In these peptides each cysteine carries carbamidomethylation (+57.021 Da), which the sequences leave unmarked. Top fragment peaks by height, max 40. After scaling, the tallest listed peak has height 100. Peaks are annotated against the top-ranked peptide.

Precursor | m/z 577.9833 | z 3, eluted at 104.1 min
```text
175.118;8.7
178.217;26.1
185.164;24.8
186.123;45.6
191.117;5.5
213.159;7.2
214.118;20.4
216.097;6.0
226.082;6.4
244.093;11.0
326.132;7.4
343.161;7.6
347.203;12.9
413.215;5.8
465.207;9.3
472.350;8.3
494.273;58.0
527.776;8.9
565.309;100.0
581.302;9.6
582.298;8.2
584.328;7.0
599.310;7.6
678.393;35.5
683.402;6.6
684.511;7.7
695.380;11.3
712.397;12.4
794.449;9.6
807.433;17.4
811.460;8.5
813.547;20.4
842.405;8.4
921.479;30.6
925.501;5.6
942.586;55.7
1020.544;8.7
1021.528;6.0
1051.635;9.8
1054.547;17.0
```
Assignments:
y1: 175.118
a2: 185.164
b2: 213.159
QS internal: 216.097
NE-H2O internal: 226.082
NE internal: 244.093
y3: 347.203
IGNQ internal: 413.215
y4: 494.273
y5: 565.309
b6-H2O: 581.302
b6: 599.310
y6: 678.393
b7-NH3: 695.380
b7: 712.397
b8-NH3: 794.449
y7: 807.433
b8: 811.460
y8: 921.479
b9: 925.501
y9: 1020.544
b10: 1054.547
Interpretation: VIGNQSLVNELAFTAR
Confidence: confident
Modified residues: none
Elemental formula: C76H126N22O24
Monoisotopic mass: 1730.9315 Da
Mass error: -2.0 ppm
Cleavages seen: 10 of 15
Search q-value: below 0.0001
Protein match: Delta(3,5)-Delta(2,4)-dienoyl-CoA isomerase, mitochondrial (ECH1, Q13011)
Precursor neutral mass: 1730.928 Da
Likely also present: NVEELVIVLK, 2+, precursor 578.35. Ions: b2 214.118, b3 343.161, y4 472.350, y7 813.547, y8 942.586

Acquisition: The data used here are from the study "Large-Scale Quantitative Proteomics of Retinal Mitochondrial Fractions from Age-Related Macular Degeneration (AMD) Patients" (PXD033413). The material is from Homo sapiens. The protein sample was treated with trypsin for digestion. The instrument in this experiment was Orbitrap Fusion Lumos.